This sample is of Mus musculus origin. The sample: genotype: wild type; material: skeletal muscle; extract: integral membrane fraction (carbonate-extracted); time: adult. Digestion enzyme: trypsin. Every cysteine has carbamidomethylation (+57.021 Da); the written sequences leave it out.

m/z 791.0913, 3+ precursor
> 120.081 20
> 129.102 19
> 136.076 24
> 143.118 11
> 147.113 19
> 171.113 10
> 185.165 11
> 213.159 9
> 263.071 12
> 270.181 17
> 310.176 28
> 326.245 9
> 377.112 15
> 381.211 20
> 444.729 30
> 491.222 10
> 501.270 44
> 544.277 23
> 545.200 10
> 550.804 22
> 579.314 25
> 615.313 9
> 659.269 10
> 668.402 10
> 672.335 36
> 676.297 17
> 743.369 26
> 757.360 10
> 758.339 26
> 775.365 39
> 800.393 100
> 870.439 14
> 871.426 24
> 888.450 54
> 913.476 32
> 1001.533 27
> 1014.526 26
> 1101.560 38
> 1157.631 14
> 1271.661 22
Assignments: 147.11 = y1 +K; 310.18 = y2 +Y; 381.21 = y3 +A; 544.28 = y4 +Y; 615.31 = y5 +A; 672.34 = y6 +G; 743.37 = y7 +A; 800.39 = y8 +G; 913.48 = y9 +I; 1014.53 = y10 +T; 1101.56 = y11 +S; 1271.66 = y13 +GL; 263.07 = b2 +M(ox)D; 377.11 = b3 +N; 676.30 = b6 +SVL; 775.37 = b7 +V; 888.45 = b8 +L; 1001.53 = b9 +I; 1157.63 = b11 +VG; 129.10 = y1-H2O; 545.20 = b5-H2O; 659.27 = b6-NH3; 757.36 = b7-H2O; 758.34 = b7-NH3; 870.44 = b8-H2O; 871.43 = b8-NH3; 143.12 = internal GL-CO; 171.11 = internal GL; 185.17 = internal VL-CO; 213.16 = internal VL; 270.18 = internal IVG; 326.25 = internal LVL; 136.08 = imm(Y)
Leading candidate: M(ox)DNSVLVLIVGLSTIGAGAYAYK
Confidence: confident, 99%
Could also be: none close
Chemical formula: C107H175N25O33S; Precursor mass error: +0.7 ppm; Share of listed intensity explained: 83%; Bonds covered: 19 of 22; Protein match: Apoptosis-inducing factor 1, mitochondrial (Aifm1, Q9Z0X1); Position in protein: 63-85; Species: Mus musculus; Observed mass: 2370.252 Da; Residues whose order the peaks leave open: M1-D2, S4-L6